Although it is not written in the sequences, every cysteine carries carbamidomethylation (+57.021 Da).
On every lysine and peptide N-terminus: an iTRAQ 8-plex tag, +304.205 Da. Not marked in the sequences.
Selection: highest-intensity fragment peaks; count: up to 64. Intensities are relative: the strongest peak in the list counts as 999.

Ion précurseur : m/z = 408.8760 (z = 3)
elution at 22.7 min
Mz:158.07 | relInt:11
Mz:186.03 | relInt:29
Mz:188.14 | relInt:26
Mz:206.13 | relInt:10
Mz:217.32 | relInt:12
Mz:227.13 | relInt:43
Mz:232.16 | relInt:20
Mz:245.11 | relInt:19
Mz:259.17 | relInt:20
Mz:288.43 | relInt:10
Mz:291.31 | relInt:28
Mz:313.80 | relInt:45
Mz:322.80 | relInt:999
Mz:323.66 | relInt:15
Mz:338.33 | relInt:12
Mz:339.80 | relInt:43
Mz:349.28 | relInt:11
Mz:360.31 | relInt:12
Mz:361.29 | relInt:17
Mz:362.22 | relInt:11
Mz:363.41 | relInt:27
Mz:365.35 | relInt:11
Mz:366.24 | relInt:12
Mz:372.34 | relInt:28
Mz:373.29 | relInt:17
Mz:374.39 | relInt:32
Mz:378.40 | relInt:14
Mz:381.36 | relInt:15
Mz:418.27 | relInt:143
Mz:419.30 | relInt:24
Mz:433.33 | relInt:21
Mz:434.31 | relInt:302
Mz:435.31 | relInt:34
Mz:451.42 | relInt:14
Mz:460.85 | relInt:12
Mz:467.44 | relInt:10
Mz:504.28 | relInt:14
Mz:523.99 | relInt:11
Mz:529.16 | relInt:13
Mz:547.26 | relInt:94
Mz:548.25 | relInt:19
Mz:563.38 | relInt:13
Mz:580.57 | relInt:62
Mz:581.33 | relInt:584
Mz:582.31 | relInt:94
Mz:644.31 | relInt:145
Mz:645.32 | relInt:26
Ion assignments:
232.16	y2 +GR
418.27	y4 +GE
547.26	y5 +E
644.31	y6 +P
322.80	y6++
434.31	b1 +E
581.33	b2 +F
313.80	y6-H2O++
419.30	y4 iso1
435.31	b1 iso1
548.25	y5 iso1
582.31	b2 iso1
645.32	y6 iso1
Rank 1: EFPEGEGR, high, 99%
Chemical formula: C46[13C]7H81N14[15N]O18 | Calculated mass: 1223.6089 Da | Mass error: -2.2 ppm | Intensity explained: 79% | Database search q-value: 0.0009 | From protein: Interferon-induced, double-stranded RNA-activated protein kinase (Eif2ak2, Q63184) | Protein positions: 50-57 | Precursor neutral mass: 1223.606 Da | Order not shown by the fragments: G5-E6, G7-R8

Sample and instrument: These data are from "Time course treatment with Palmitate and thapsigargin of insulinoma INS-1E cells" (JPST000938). The sample comes from Rattus rattus. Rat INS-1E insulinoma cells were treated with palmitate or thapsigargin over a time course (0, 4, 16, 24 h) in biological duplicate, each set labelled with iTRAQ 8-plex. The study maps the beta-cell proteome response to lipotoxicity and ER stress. Conditions of this sample: material: INS-1E insulinoma cells; strain: INS-1E. For digestion, trypsin was used. MS2 spectra: CID, acquired on LTQ Orbitrap Velos. Fragment masses are of low resolution, good to about 0.5 m/z.